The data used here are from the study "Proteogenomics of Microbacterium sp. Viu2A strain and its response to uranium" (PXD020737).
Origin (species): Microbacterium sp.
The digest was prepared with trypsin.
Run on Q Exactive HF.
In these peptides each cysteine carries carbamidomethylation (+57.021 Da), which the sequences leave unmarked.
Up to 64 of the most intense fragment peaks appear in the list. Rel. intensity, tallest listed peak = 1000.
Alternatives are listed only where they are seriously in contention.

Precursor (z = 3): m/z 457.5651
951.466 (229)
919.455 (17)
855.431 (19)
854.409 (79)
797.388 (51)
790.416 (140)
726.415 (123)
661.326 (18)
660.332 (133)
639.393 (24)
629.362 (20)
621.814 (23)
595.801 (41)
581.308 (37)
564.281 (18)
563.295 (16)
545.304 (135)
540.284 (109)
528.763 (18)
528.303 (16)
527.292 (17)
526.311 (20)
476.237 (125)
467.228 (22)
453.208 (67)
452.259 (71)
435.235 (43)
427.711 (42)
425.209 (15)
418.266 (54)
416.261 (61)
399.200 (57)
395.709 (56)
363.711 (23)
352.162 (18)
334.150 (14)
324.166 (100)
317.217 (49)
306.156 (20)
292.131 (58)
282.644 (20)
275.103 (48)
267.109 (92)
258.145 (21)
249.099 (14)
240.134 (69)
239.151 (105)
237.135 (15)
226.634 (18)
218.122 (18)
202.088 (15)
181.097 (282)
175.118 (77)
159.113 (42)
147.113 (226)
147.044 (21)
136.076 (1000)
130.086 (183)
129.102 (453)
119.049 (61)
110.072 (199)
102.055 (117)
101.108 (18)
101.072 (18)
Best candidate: YQKPGHDEQLR (99%)
Molecular formula: C59H91N19O19
Mass error: -0.3 ppm
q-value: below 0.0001
Observed mass: 1369.673 Da
Order taken from the database: Y1-Q2, Q9-L10
Identified fragments: {"136.076": "imm. Y", "951.466": "y_8+", "110.072": "imm. H", "545.304": "y_4+", "660.332": "y_5+", "476.237": "y_8++", "102.055": "imm. E", "540.284": "y_9++", "854.409": "y_7+", "175.118": "y_1+", "416.261": "y_3+", "292.131": "b_2+", "399.200": "y_6++", "797.388": "y_6+", "275.103": "b_2-NH3+", "427.711": "y_7++", "595.801": "y_10-NH3++", "467.228": "y_8-H2O++", "101.072": "imm. Q", "101.108": "imm. K", "527.292": "y_4-H2O+"}
Probably mixed in: KSVHEPM[Oxidation]QTGIK, charge 3, m/z 457.57; its peaks: y_1+ 147.113, y_3+ 317.217, y_4+ 418.266, b_4+ 452.259, b_5+ 581.308, y_7+ 790.416, y_8+ 919.455